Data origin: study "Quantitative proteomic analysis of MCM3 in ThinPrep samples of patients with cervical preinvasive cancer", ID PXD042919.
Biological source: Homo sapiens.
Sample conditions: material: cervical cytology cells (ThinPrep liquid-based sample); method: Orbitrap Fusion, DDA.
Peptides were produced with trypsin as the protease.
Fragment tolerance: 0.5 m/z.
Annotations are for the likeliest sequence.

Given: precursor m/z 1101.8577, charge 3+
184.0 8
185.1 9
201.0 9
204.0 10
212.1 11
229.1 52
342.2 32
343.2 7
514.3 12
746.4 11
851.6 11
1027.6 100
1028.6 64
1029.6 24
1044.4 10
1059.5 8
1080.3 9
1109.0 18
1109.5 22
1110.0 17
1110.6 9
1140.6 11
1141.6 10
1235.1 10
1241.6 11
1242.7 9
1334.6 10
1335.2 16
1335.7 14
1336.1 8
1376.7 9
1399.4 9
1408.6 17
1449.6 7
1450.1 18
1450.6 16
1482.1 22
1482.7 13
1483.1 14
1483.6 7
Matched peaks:
y6	746.4
y9 +PAL	1027.6
y9 2+	514.3
y10 +L	1140.6
y11 +T	1241.6
y19 2+	1109.5
y23 2+	1334.6
y24 2+ +M(ox)	1408.6
y25 2+ +F	1482.1
b2 +NN	229.1
b3 +I	342.2
b2-NH3	212.1
a2	201.0
a9	1059.5
y15 2+ or b14 2+	851.6
y9 13C	1028.6
y10 13C	1141.6
y11 13C	1242.7
Call: NNIFM(ox)SNSYPRDFVNC(cam)STLPALNLASWR (90%)
Formula: C145H219N41O44S2 | Cleavages seen: 9 of 27 | Protein match: Myeloperoxidase (MPO, P05164) | Location: 715-742 | Organism: Homo sapiens | Measured neutral mass: 3302.551 Da | Order not shown by the fragments: S6-Y9, P10-S17, P20-L22, N23-R28